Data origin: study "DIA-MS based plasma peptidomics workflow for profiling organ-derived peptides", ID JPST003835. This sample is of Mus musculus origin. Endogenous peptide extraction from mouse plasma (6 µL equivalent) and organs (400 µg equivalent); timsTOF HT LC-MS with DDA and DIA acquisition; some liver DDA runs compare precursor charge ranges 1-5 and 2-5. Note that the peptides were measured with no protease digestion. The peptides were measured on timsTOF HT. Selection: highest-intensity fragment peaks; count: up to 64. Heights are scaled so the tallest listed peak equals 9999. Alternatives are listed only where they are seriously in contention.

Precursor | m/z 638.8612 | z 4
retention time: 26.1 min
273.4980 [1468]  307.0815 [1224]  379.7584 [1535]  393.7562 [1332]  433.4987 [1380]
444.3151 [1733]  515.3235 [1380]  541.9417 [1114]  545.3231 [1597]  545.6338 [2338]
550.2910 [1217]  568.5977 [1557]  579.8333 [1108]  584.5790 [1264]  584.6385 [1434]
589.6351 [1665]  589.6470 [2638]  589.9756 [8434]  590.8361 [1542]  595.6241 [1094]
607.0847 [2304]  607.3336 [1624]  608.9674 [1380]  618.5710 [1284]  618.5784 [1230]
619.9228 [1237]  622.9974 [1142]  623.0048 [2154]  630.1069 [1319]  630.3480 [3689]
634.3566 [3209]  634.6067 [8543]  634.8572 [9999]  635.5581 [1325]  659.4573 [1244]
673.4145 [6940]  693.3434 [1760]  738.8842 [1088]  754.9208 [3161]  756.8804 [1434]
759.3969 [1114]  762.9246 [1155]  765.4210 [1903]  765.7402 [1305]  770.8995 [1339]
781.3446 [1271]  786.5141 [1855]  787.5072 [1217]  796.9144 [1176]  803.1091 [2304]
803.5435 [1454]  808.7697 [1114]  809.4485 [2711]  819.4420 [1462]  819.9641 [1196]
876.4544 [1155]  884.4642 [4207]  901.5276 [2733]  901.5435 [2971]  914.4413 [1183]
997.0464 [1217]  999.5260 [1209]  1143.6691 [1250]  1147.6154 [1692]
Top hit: AFRGLKLEETYTNKDVDKALLK 0.90
Theoretical neutral mass: 2551.4010 Da
Bond coverage: 10 of 21
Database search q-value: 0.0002
Protein: Hydroxymethylglutaryl-CoA synthase, mitochondrial (Hmgcs2, P54869)
Residues: 337-358
Taxon: Mus musculus
Precursor neutral mass: 2551.416 Da
Assigned peaks:
- 393.7562: b7++
- 444.3151: y4
- 515.3235: y9++
- 545.3231: b5
- 589.6351: b15+++
- 589.6470: y15+++
- 634.3566: precursor-H2O++++
- 634.6067: precursor-NH3++++
- 634.8572: precursor-NH3++++ isotope
- 673.4145: b6
- 754.9208: y13++
- 786.5141: b7
- 819.4420: y14++
- 901.5276: y8
- 1143.6691: y10